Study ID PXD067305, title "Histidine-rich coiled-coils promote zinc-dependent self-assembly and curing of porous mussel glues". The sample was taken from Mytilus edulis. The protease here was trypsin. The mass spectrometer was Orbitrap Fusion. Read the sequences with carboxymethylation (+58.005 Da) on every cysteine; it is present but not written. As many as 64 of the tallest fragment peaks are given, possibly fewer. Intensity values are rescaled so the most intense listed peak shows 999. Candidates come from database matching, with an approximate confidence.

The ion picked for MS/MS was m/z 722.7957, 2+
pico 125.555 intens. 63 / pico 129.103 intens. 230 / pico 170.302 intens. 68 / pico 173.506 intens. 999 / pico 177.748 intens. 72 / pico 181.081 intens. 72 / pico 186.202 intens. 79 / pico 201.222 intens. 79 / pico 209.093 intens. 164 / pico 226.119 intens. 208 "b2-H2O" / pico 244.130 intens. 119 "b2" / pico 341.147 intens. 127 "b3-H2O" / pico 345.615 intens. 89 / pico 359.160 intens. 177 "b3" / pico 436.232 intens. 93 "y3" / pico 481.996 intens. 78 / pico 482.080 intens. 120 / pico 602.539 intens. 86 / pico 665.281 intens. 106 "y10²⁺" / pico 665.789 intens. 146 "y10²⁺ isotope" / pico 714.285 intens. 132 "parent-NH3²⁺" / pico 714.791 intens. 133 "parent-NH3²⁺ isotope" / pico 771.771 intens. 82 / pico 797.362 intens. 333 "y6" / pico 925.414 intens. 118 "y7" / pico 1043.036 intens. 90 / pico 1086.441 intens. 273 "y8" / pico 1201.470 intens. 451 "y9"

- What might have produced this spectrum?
  1) DKDCQSCLFNR 0.99